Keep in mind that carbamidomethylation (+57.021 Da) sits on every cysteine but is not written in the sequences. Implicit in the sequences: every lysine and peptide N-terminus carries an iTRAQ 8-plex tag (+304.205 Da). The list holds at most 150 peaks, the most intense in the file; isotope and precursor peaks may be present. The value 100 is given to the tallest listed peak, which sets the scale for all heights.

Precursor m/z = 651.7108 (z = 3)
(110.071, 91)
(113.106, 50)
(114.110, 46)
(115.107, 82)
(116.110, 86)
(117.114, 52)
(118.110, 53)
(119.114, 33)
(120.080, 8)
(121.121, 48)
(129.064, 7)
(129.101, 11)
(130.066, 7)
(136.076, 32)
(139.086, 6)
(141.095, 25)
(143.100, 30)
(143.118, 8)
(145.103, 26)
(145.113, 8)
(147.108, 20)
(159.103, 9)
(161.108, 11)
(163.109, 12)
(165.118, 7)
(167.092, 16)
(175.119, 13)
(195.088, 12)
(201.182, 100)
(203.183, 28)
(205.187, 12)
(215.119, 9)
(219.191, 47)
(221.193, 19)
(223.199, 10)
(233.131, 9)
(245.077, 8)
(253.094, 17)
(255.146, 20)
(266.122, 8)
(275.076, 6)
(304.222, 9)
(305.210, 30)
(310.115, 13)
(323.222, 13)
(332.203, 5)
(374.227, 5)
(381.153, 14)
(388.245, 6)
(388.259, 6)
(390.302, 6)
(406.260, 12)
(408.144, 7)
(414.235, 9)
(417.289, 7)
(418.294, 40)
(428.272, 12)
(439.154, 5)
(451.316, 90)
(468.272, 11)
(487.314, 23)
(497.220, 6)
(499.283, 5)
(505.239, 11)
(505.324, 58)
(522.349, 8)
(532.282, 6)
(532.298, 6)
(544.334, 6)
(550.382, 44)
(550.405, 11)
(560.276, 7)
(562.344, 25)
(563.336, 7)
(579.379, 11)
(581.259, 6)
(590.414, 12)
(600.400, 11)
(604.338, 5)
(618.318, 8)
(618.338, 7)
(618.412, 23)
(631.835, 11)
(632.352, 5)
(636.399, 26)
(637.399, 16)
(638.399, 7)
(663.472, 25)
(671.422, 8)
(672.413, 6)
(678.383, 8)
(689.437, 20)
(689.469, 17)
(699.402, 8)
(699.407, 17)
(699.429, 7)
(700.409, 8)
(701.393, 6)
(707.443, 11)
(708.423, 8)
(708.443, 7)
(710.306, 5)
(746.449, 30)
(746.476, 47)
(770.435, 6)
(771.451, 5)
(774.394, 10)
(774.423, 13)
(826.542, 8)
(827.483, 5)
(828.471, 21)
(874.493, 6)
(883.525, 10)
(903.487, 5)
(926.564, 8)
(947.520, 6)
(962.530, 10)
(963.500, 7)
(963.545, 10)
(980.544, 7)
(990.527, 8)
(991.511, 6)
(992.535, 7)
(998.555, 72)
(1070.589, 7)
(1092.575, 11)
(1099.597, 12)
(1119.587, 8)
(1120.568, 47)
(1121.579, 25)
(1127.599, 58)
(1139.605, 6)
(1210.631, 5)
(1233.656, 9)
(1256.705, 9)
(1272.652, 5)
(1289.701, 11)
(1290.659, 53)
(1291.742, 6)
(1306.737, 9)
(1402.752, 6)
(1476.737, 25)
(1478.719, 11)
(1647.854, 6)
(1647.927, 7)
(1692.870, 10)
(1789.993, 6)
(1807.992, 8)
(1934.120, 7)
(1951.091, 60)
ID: ISLAGHDEYIVK
Confidence in the match: almost certain, 99%
Runners-up: nothing close
Formula: C75[13C]14H145N21[15N]2O25
Calculated monoisotopic mass: 1952.1192 Da
Matched intensity: 48%
Cleavages seen: 11 of 11
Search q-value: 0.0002
Observed mass: 1952.111 Da
Residues the ladder does not order: none
Matched peaks: {"110.07": "Imm-H", "113.11": "reporter", "114.11": "reporter", "115.11": "reporter", "116.11": "reporter", "117.11": "reporter", "118.11": "reporter", "119.11": "reporter", "121.12": "reporter", "136.08": "Imm-Y", "266.12": "AGH internal", "305.21": "whole tag", "310.12": "GHD internal", "381.15": "AGHD internal", "390.30": "a1", "418.29": "b1", "439.15": "GHDE internal", "451.32": "y1", "487.31": "b2-H2O", "505.32": "b2", "550.38": "y2", "590.41": "a3", "600.40": "b3-H2O", "604.34": "y7^2+", "618.41": "b3", "663.47": "y3", "689.44": "b4", "746.48": "b5", "826.54": "y4", "883.53": "b6", "980.54": "b7-H2O", "998.56": "b7", "1070.59": "y6", "1099.60": "a8", "1127.60": "b8", "1272.65": "b9-H2O", "1290.66": "b9"}

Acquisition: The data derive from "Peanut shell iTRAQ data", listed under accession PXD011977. Sample species: Arachis hypogaea. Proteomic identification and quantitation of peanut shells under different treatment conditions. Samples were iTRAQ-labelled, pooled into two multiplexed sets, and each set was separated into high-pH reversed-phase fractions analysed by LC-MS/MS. Recorded for this sample: run type: fraction series; material: shell; extract: high-pH reversed-phase peptide fraction; itraq channels: mixed treatment conditions. The protease here was trypsin. The instrument was TripleTOF 5600.